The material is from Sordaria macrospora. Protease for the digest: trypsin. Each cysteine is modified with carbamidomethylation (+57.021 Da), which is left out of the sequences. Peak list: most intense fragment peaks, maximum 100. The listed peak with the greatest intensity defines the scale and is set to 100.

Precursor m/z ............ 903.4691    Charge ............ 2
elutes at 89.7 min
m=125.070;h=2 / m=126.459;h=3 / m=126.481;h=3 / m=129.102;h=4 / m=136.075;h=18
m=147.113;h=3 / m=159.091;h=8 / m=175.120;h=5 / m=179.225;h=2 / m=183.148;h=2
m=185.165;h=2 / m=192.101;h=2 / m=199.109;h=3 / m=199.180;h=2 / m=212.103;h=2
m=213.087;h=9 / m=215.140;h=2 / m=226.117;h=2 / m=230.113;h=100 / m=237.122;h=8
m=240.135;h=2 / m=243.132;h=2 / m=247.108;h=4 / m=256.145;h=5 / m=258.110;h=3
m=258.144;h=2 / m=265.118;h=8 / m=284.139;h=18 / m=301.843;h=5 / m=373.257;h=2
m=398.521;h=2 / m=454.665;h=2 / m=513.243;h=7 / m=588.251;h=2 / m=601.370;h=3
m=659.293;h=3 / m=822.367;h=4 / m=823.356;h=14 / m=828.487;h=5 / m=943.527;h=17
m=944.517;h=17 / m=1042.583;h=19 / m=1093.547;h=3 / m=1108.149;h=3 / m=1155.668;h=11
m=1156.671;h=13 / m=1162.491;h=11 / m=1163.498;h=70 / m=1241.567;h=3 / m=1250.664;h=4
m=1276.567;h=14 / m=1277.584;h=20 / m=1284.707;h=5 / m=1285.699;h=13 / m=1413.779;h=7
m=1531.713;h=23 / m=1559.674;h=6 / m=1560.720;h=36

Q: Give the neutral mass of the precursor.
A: Subtract 1.00728 from the m/z and multiply the result by 2: 1804.924 Da.

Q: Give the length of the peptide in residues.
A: Its length is 16 residues.

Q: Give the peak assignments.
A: 175.120 y1, 373.257 y3, 601.370 y5, 828.487 y7, 943.527 y8, 1042.583 y9, 1155.668 y10, 1284.707 y11, 265.118 b2, 247.108 b2-H2O, 237.122 a2, 136.075 imm Y, 1156.671 y10 iso1

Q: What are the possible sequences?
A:
  YTEGAELVDQVLDVVR (99%)

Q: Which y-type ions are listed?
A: y1, y3, y5, y7, y8, y9, y10 and y11.

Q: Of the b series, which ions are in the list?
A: b2.

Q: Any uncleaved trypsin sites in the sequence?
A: No site was missed.

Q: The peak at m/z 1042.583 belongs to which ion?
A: m/z 1042.583 is labelled y9, which refers to the last 9 residues (VDQVLDVVR), charge 1+.